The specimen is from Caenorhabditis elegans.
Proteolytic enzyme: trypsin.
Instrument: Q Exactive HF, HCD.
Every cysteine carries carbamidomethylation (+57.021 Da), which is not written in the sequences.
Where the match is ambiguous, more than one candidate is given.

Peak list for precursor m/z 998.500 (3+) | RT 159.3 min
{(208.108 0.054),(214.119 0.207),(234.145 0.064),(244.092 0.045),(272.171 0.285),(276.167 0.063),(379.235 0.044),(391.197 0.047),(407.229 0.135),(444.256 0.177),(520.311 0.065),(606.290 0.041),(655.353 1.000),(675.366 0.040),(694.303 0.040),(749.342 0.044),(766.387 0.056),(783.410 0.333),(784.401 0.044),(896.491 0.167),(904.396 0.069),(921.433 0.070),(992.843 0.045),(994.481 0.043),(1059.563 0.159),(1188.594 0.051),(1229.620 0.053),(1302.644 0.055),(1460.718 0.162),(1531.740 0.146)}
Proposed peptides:
1. NVDTTYNLITDLVAGTNEYLQPNPATR - 0.99
Chemical formula: C130H205N35O46
Theoretical neutral mass: 2992.4778 Da
Share of listed intensity explained: 75%
Bond coverage: 13 of 26
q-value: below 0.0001
From protein: Endophilin-A homolog (unc-57, B1V8A0)
Organism: Caenorhabditis elegans
Observed mass: 2992.478 Da
Order not shown by the fragments: N1-V2, D3-Y6, N7-L8, I9-V13, G15-T16, P22-N23, P24-A25, T26-R27
What each peak is: 214.119 (b2), 244.092 (int(NE)), 276.167 (y2), 391.197 (int(YNL)), 444.256 (y4), 655.353 (y6), 694.303 (b6), 766.387 (y14²⁺), 783.410 (y7), 896.491 (y8), 904.396 (b8-NH3), 921.433 (b8), 1059.563 (y9), 1188.594 (y10), 1302.644 (y11), 1460.718 (y13), 1531.740 (y14)